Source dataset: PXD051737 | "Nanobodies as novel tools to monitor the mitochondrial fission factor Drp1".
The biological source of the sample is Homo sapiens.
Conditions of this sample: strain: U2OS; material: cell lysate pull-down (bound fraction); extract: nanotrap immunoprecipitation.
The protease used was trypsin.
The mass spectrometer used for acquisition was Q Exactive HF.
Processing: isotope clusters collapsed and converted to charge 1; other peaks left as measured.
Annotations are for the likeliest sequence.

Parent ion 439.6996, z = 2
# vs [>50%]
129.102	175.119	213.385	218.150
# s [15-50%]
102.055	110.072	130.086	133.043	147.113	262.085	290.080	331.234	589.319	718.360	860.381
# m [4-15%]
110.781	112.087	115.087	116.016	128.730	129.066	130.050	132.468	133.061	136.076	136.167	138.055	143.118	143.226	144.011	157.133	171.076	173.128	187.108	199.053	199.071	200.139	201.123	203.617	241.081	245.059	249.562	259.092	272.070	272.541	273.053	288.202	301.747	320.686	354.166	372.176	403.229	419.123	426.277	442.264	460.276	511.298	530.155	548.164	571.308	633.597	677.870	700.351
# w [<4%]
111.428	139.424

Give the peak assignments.
102.055 -> imm(E), 129.102 -> y1-H2O, 130.086 -> y1-NH3, 133.043 -> a1, 147.113 -> y1, 200.139 -> y2-H2O, 201.123 -> y2-NH3, 218.150 -> y2, 241.081 -> EE-H2O internal, 259.092 -> EE internal, 262.085 -> a2, 272.070 -> b2-H2O, 290.080 -> b2, 331.234 -> y3, 354.166 -> EEI-H2O internal, 372.176 -> EEI internal, 419.123 -> b3, 442.264 -> y4-H2O, 460.276 -> y4, 530.155 -> b4-H2O, 548.164 -> b4, 571.308 -> y5-H2O, 589.319 -> y5, 700.351 -> y6-H2O, 718.360 -> y6

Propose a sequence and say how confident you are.
C[+57.0215]EEEIAK - 99%